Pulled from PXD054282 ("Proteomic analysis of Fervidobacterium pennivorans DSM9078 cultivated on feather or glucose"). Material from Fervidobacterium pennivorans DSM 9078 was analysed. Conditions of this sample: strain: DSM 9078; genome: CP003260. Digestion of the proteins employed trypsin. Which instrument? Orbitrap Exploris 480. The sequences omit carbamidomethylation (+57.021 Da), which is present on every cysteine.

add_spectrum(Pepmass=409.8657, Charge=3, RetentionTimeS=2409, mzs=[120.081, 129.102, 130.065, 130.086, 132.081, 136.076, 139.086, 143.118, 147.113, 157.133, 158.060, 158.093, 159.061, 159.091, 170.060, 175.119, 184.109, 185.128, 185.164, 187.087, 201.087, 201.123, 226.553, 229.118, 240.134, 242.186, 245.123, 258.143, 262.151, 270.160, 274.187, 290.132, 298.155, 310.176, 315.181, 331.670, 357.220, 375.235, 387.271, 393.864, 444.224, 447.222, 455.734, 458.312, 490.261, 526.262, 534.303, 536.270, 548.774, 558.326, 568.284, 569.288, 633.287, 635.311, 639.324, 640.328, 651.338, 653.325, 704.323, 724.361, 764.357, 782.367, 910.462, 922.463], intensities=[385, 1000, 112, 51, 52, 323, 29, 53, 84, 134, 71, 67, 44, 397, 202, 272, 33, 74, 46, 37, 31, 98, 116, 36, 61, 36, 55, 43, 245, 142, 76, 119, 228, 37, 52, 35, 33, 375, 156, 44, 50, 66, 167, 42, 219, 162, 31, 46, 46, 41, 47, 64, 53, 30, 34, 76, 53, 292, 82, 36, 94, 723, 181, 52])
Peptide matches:
1) MWKEYDLSR [99%]
Modified residues: none | Formula: C55H82N14O16S | Theoretical neutral mass: 1226.5754 Da | Intensity explained: 49% | Backbone bonds with an ion: 8 of 8 | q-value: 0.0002 | Order not shown by the fragments: none
Interpreted peaks: 782.367 -> y6+; 159.091 -> immonium W; 375.235 -> y3+; 136.076 -> immonium Y; 653.325 -> y5+; 175.119 -> y1+; 262.151 -> y2+; 490.261 -> y4+; 910.462 -> y7+; 455.734 -> y7++; 290.132 -> a2+; 201.123 -> int(LS); 764.357 -> y6-H2O+; 158.093 -> y1-NH3+; 447.222 -> y7-NH3++; 240.134 -> int(KE-H2O); 245.123 -> y2-NH3+; 315.181 -> int(WK); 444.224 -> int(WKE); 548.774 -> y8++; 258.143 -> int(KE); 229.118 -> int(DL); 357.220 -> y3-H2O+; 635.311 -> y5-H2O+